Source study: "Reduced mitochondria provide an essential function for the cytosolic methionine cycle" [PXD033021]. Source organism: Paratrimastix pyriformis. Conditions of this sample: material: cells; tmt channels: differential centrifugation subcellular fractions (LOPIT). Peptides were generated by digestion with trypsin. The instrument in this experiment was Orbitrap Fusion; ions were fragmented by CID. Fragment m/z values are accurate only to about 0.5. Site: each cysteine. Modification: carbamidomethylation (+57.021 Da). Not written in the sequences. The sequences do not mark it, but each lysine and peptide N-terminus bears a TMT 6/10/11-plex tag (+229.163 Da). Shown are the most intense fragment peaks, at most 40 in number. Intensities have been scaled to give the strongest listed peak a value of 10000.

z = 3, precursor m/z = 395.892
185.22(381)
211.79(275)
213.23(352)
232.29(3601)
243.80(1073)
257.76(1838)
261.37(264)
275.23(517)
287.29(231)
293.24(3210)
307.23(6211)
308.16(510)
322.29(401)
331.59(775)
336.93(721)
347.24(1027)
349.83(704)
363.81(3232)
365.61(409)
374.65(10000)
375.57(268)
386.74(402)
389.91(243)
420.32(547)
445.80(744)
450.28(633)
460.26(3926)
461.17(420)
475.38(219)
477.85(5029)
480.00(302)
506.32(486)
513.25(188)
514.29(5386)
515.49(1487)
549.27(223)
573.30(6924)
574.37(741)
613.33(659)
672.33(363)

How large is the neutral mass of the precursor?
Take the m/z, subtract 1.00728, multiply what remains by 3, and you get 1184.654 Da.

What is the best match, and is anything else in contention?
M[Oxidation]HVLLDGR
Probability: 0.99

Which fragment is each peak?
y2 232.29; b2²⁺ 257.76; y5²⁺ 287.29; b3²⁺ 307.23; y3 347.24; b4²⁺ 363.81; b5²⁺ 420.32; y4 460.26; y4 iso1 461.17; b6²⁺ 477.85; b7²⁺ 506.32; b2 514.29; y5 573.30; y5 iso1 574.37; b3 613.33; y6 672.33

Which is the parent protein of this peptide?
phosphoglycerate mutase (2,3-diphosphoglycerate-independent) (iPGM, A0SNX3), residues 166 to 173.